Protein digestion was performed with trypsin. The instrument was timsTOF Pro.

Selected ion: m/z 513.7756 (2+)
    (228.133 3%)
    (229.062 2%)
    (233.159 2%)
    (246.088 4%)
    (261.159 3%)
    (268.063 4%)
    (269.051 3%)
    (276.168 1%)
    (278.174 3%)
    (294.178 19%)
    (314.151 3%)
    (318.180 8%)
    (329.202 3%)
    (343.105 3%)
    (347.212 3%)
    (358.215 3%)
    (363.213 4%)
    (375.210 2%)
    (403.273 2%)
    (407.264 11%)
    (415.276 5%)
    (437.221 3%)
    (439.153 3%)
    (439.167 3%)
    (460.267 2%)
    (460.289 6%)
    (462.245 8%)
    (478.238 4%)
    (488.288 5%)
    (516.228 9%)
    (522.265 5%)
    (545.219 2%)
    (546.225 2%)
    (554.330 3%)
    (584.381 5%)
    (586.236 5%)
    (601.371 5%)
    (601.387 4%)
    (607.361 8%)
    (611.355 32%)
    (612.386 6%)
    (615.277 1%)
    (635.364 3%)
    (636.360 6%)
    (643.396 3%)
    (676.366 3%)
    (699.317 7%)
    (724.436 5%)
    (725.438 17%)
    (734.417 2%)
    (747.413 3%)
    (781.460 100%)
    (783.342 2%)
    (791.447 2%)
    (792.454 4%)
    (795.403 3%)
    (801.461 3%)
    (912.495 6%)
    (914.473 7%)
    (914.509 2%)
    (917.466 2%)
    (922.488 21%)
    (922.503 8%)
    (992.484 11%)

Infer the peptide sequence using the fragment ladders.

Precursor: m/z 513.7756; charge: 2+; neutral mass: 1025.537 Da.

y series, C-terminal residue first, counted from water plus a proton (19.018):
y2 294.178: +275.160 = a gap consistent with F + K
y3 407.264: +113.086 = L/I
y4 554.330: +147.066 = F
y5 611.355: +57.025 = G
y6 724.436: +113.081 = L/I
y7 781.460: +57.024 = G
y8 912.495: +131.035 = M
Step from the final y ion to the whole peptide (MH+): 114.05 = N

Reading, N- to C-terminus: NMGLGFL{275.160} (unresolved stretches are given as masses). Each L may be isoleucine.

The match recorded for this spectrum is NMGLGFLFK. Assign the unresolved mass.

The gap of 275.160 is FK, calculated 275.163.
Whole peptide: calculated 1025.537 Da, measured 1025.537.

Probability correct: 99%
Ions assigned: 228.133 internal GLG, 229.062 b2-NH3, 246.088 b2, 261.159 internal FL, 276.168 y2-H2O, 294.178 y2, 318.180 internal LGF, 407.264 y3, 554.330 y4, 611.355 y5, 724.436 y6, 781.460 y7, 912.495 y8